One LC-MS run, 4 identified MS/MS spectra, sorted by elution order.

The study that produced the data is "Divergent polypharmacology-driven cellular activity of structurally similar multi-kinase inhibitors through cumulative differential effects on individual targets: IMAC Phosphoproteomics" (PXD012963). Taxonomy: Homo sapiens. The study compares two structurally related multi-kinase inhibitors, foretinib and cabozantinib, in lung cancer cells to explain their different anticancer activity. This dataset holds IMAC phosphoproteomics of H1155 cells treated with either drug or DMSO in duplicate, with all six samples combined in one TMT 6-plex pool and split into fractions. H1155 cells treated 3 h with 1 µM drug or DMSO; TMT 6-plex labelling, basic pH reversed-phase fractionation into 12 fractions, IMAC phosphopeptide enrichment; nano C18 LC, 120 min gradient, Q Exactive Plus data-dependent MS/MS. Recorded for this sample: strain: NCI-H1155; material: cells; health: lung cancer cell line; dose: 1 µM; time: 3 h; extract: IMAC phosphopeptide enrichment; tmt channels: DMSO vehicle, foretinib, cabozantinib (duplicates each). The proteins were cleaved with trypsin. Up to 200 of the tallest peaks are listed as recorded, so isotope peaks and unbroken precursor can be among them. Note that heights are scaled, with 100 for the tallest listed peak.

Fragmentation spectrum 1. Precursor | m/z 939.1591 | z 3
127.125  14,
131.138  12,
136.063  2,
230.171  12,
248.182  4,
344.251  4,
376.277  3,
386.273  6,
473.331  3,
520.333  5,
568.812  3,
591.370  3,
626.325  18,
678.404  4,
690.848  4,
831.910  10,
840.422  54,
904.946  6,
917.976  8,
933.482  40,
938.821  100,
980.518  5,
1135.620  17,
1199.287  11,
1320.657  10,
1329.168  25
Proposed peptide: (+229.16)-RHAEQERDELADEITNSASGK(+229.16) at M+1 0.99
Marked peaks: 376.277 y(1), 520.333 y(3), 591.370 y(4), 678.404 y(5), 1135.620 y(9), 917.976 y(15)++, 386.273 b(1), 980.518 b(6), 568.812 b(7)++, 626.325 b(8)++, 690.848 b(9)++, 840.422 b(12)++, 904.946 b(13)++, 831.910 b(12)-NH3++, 938.821 precursor+++, 230.171 cleaved tag, 127.125 reporter ion, 131.138 reporter ion

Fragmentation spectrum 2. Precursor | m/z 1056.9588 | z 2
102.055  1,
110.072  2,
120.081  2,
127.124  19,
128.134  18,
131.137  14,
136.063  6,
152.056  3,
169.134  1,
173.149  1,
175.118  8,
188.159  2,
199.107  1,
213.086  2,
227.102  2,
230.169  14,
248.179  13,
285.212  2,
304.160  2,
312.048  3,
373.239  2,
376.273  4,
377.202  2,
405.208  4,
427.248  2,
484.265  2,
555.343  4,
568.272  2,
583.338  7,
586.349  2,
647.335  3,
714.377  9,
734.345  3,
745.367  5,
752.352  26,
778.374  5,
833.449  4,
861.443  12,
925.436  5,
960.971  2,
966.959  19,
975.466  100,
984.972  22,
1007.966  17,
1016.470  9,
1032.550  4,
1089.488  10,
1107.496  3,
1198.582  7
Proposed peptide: (+229.16)-M(+15.99)NGVMFPGNS(+79.97)PSYTER at M+1 0.98
Marked peaks: 175.118 y(1), 304.160 y(2), 405.208 y(3), 568.272 y(4), 752.352 y(6), 377.202 b(1), 647.335 b(4), 778.374 b(5), 925.436 b(6), 734.345 y(6)-H2O, 1089.488 y(10)-H3PO4, 427.248 b(2)-CH4SO, 583.338 b(4)-CH4SO, 714.377 b(5)-CH4SO, 861.443 b(6)-CH4SO, 102.055 imm E, 120.081 imm F, 230.169 cleaved tag, 127.124 reporter ion, 128.134 reporter ion, 131.137 reporter ion

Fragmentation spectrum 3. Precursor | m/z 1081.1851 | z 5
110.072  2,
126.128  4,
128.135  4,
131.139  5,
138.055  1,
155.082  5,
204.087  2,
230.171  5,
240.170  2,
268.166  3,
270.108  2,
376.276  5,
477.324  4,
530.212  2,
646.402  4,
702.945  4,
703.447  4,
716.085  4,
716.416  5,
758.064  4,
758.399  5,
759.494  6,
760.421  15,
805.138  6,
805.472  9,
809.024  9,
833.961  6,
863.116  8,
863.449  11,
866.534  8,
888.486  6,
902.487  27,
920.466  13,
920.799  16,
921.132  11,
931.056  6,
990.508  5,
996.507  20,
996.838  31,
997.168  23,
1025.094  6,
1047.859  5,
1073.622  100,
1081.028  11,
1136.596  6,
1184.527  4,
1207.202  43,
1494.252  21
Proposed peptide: (+229.16)-FLELGK(+229.16)EEDFHPELESLDGDLDPGLPSTEDVILK(+229.16)TEQVTK(+229.16) at M+2 0.90
Marked peaks: 376.276 y(1), 477.324 y(2), 646.402 y(7)++, 702.945 y(8)++, 759.494 y(9)++, 809.024 y(10)++, 866.534 y(11)++, 931.056 y(12)++, 1025.094 y(14)++, 1073.622 y(15)++, 716.085 y(15)+++, 1207.202 y(18)++, 805.138 y(18)+++, 760.421 b(9)++, 833.961 b(10)++, 902.487 b(11)++, 1136.596 b(15)++, 758.064 b(15)+++, 863.116 b(18)+++, 920.466 b(20)+++, 1494.252 b(22)++, 996.507 b(22)+++, 1047.859 b(24)+++, 155.082 internal-PG, 268.166 internal-PGL, 270.108 internal-DPG, 530.212 internal-PSTED, 716.416 internal-K(+229.16)TEQ, 110.072 imm H, 230.171 cleaved tag, 126.128 reporter ion, 128.135 reporter ion, 131.139 reporter ion, 703.447 y(8)++ isotope, 758.399 b(15)+++ isotope, 805.472 y(18)+++ isotope, 863.449 b(18)+++ isotope, 920.799 b(20)+++ isotope, 921.132 b(20)+++ 2nd isotope, 996.838 b(22)+++ isotope, 997.168 b(22)+++ 2nd isotope

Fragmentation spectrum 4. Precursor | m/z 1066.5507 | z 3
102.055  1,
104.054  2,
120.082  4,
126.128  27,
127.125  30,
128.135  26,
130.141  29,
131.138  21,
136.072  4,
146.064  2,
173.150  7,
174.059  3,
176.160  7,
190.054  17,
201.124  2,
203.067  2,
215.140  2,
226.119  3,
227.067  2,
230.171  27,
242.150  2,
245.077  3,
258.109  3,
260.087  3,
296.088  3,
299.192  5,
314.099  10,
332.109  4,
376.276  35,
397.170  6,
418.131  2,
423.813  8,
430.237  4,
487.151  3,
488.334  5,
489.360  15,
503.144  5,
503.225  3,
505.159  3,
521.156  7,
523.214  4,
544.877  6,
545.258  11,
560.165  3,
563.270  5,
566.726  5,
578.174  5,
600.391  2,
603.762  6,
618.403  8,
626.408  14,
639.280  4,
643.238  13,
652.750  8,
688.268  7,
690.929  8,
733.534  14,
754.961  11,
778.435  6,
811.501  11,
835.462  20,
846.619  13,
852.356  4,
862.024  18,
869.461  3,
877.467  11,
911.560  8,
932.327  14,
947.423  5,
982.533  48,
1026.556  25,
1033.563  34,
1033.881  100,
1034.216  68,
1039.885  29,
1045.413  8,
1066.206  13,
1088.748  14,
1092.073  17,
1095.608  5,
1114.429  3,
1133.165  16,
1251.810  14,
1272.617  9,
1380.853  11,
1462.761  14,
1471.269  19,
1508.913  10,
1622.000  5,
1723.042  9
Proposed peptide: (+229.16)-S(+79.97)MDSSDLSDGAVTLQEYLELK(+229.16)K(+229.16) at M+1 0.98
Marked peaks: 376.276 y(1), 733.534 y(2), 846.619 y(3), 423.813 y(3)++, 488.334 y(4)++, 1088.748 y(5), 544.877 y(5)++, 1251.810 y(6), 626.408 y(6)++, 1380.853 y(7), 690.929 y(7)++, 1508.913 y(8), 754.961 y(8)++, 1622.000 y(9), 811.501 y(9)++, 1723.042 y(10), 862.024 y(10)++, 911.560 y(11)++, 1133.165 y(16)++, 397.170 b(1), 643.238 b(3), 932.327 b(6), 1045.413 b(7), 430.237 b(2)-H3PO4, 545.258 b(3)-H3PO4, 1114.429 b(8)-H2O, 1033.563 precursor-H3PO4+++, 260.087 internal-SDG, 600.391 internal-ELK(+229.16), 102.055 imm E, 104.054 imm M, 230.171 cleaved tag, 126.128 reporter ion, 127.125 reporter ion, 128.135 reporter ion, 130.141 reporter ion, 131.138 reporter ion